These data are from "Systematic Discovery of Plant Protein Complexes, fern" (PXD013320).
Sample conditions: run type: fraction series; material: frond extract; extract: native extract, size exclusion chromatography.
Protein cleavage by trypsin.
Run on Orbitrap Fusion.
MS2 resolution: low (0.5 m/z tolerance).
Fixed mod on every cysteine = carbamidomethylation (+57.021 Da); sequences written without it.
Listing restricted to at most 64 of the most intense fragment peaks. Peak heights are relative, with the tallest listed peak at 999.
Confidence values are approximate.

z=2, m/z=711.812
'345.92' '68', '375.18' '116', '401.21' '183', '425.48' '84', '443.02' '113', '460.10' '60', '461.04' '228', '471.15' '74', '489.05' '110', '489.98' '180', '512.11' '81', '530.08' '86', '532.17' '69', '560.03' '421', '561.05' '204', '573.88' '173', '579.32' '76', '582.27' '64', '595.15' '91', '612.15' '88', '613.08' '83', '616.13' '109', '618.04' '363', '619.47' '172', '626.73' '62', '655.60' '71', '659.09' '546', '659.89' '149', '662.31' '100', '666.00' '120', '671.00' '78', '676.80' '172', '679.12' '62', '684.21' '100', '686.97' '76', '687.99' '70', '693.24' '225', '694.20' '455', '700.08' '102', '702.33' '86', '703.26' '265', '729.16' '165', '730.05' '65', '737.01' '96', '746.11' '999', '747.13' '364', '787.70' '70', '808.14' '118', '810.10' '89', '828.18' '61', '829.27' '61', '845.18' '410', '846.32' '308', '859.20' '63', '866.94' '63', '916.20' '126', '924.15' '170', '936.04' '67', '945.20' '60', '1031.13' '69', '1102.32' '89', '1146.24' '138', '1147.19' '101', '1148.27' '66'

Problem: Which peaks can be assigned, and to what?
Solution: 746.11 y6, 659.09 b6-H2O, 560.03 b5-H2O, 845.18 y7, 747.13 y6 isotope, 618.04 y5, 461.04 b4-H2O, 561.05 b5-H2O isotope, 573.88 y10 2+, 729.16 y6-NH3, 1146.24 y10, 916.20 b8-H2O, 375.18 y3, 489.05 y4, 1147.19 y10 isotope, 1102.32 b10-NH3, 530.08 y9 2+, 471.15 y4-H2O, 1031.13 b9-NH3, 345.92 b3-H2O, 730.05 y6-NH3 isotope, 828.18 y7-NH3

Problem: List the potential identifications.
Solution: EM[Oxidation]SDVVQENAER [secure]